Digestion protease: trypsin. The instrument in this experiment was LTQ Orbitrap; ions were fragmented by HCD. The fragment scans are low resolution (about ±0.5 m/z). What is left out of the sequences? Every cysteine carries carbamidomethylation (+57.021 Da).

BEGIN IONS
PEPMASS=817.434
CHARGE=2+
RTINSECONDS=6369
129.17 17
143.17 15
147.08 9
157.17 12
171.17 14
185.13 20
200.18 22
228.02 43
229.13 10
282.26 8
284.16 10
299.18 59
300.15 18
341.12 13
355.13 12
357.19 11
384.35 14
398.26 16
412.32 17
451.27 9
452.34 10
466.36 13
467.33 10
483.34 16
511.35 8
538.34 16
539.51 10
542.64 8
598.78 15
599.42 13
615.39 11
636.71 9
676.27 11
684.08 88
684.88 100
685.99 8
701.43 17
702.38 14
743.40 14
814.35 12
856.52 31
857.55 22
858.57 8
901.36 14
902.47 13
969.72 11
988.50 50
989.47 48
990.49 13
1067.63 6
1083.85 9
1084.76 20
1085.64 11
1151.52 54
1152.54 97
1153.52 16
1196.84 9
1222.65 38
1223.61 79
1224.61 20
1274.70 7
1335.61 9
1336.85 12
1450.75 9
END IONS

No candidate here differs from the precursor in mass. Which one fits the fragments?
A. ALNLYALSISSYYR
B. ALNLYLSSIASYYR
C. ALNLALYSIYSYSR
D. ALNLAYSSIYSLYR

ALNLAYSSIYSLYR, candidate D.

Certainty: 0.99
Interpreted peaks: 451.27 = y3 | 538.34 = y4 | 701.43 = y5 | 814.35 = y6 | 901.36 = y7 | 988.50 = y8 | 1151.52 = y9 | 1222.65 = y10 | 1335.61 = y11 | 185.13 = b2 | 299.18 = b3 | 412.32 = b4 | 483.34 = b5 | 282.26 = b3-NH3 | 466.36 = b5-NH3 | 384.35 = a4 | 157.17 = a2 or y1-H2O